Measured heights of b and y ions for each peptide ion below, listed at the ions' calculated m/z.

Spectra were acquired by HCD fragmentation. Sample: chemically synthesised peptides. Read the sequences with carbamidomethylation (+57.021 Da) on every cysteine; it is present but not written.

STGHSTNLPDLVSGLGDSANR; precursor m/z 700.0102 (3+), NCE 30
1222.606 <6>(b12)  1123.538 <15>(b11)  1088.569 <4>(y11)  1010.454 <28>(b10)  975.485 <14>(y10)
876.417 <74>(y9)  858.432 <6>(y17++)  798.374 <47>(b8)  789.385 <100>(y8)  764.392 <4>(y15++)
732.363 <16>(y7)  685.290 <9>(b7)  683.833 <3>(b14++)  655.323 <6>(b13++)  650.828 <2>(y13++)
619.279 <65>(y6)  611.807 <8>(b12++)  562.273 <35>(b11++)  562.258 <35>(y5)  505.731 <27>(b10++)
488.246 <2>(y10++)  470.199 <3>(b5)  447.231 <21>(y4)  438.712 <4>(y9++)  399.691 <4>(b8++)
395.196 <4>(y8++)  360.199 <12>(y3)  289.162 <3>(y2)  175.119 <10>(y1)

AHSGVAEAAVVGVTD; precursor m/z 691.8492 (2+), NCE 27
1148.606 <42>(b13)  1049.537 <50>(b12)  992.516 <52>(b11)  893.448 <74>(b10)  794.379 <36>(b9)
525.272 <44>(b12++)  496.762 <35>(b11++)  490.251 <14>(y5)  447.227 <14>(b10++)  397.693 <20>(b9++)
391.182 <12>(y4)  235.092 <100>(y2)  134.045 <15>(y1)

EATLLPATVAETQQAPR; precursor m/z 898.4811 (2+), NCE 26
1494.828 <1>(y14)  1381.743 <7>(y13)  1268.659 <100>(y12)  1171.607 <3>(y11)  1100.569 <4>(y10)
999.522 <5>(y9)  900.453 <10>(y8)  896.509 <1>(b9)  829.416 <3>(y7)  797.440 <1>(b8)
700.374 <3>(y6)  691.375 <5>(y13++)  634.833 <15>(y12++)  599.326 <1>(y5)  528.303 <10>(b5)
471.267 <1>(y4)  415.219 <13>(b4)  343.209 <1>(y3)  302.135 <7>(b3)  272.172 <3>(y2)
201.087 <1>(b2)

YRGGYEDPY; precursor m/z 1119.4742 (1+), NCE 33
956.411 <6>(y8)  841.348 <100>(b7)  726.321 <5>(b6)  597.278 <1>(b5)  394.161 <1>(y3)
377.193 <1>(b3)  320.172 <3>(b2)  279.134 <3>(y2)

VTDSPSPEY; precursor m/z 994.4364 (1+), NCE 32
895.368 <1>(y8)  813.362 <1>(b8)  794.320 <1>(y7)  684.320 <1>(b7)  679.293 <3>(y6)
592.261 <20>(y5)  587.267 <6>(b6)  500.235 <6>(b5)  495.209 <11>(y4)  408.177 <100>(y3)
403.182 <16>(b4)  316.150 <5>(b3)  311.124 <5>(y2)  201.123 <8>(b2)  182.081 <1>(y1)

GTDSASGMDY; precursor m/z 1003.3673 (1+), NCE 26
845.298 <9>(y8)  822.293 <82>(b9)  730.271 <19>(y7)  707.266 <87>(b8)  643.239 <35>(y6)
576.226 <46>(b7)  572.202 <100>(y5)  519.205 <49>(b6)  485.170 <8>(y4)  432.173 <43>(b5)
428.149 <18>(y3)  361.135 <32>(b4)  297.108 <43>(y2)  274.103 <7>(b3)  159.076 <6>(b2)

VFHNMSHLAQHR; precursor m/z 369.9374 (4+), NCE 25
624.358 <34>(y5)  615.799 <11>(y10++)  547.270 <44>(y9++)  511.274 <62>(y4)  490.248 <15>(y8++)
459.891 <93>(y11+++)  440.236 <24>(y3)  427.192 <3>(b7++)  424.728 <13>(y7++)  410.868 <100>(y10+++)
381.212 <19>(y6++)  312.682 <19>(y5++)  312.178 <20>(y2)  285.131 <26>(b7+++)  256.140 <3>(y4++)
175.119 <19>(y1)